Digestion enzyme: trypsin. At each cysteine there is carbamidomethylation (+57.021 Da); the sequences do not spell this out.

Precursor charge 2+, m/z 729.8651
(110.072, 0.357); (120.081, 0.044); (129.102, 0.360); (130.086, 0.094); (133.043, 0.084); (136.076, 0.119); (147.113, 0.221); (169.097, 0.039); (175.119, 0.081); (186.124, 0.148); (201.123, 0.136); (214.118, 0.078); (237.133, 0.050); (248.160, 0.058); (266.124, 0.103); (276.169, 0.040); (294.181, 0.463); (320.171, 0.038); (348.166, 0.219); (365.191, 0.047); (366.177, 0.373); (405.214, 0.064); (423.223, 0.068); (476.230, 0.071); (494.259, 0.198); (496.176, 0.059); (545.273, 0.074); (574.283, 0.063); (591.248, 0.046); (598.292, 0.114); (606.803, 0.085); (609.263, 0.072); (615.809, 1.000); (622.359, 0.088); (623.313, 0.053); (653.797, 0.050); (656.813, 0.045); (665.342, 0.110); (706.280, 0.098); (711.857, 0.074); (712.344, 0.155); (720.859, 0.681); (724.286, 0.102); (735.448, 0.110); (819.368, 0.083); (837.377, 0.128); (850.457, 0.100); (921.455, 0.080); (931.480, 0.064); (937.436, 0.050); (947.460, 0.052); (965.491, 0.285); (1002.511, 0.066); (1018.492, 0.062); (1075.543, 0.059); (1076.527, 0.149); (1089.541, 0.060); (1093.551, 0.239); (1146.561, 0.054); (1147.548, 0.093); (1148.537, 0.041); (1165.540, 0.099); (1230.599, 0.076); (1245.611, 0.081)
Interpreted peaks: 110.07 H immonium, 120.08 F immonium, 129.10 y1-H2O, 130.09 y1-NH3, 147.11 y1, 201.12 a2, 237.13 int(VH), 266.12 int(HQ), 276.17 y2-H2O, 294.18 y2, 348.17 b3-H2O, 365.19 int(VHQ), 366.18 b3, 405.21 y3-H2O, 423.22 y3, 476.23 b4-H2O, 494.26 y4, 496.18 int(HQDD), 591.25 b5-H2O, 606.80 y10-H2O²⁺, 609.26 b5, 615.81 y10²⁺, 622.36 y5, 656.81 b11²⁺, 665.34 y11²⁺, 706.28 b6-H2O, 720.86 p-H2O²⁺, 724.29 b6, 735.45 y6, 819.37 b7-H2O, 837.38 b7, 850.46 y7, 947.46 b8-H2O, 965.49 y8, 1018.49 b9-H2O, 1075.54 y9-H2O, 1076.53 y9-NH3, 1093.55 y9, 1147.55 b10-H2O, 1148.54 b10-NH3, 1165.54 b10, 1230.60 y10
Peptide call: EVHQDDIKAEFK
How sure: confident
Molecular formula: C64H99N17O22; Theoretical neutral mass: 1457.7151 Da; Mass error: +0.4 ppm; Backbone bonds with an ion: 11 of 11; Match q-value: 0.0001; Neutral mass: 1457.716 Da; Order taken from the database: none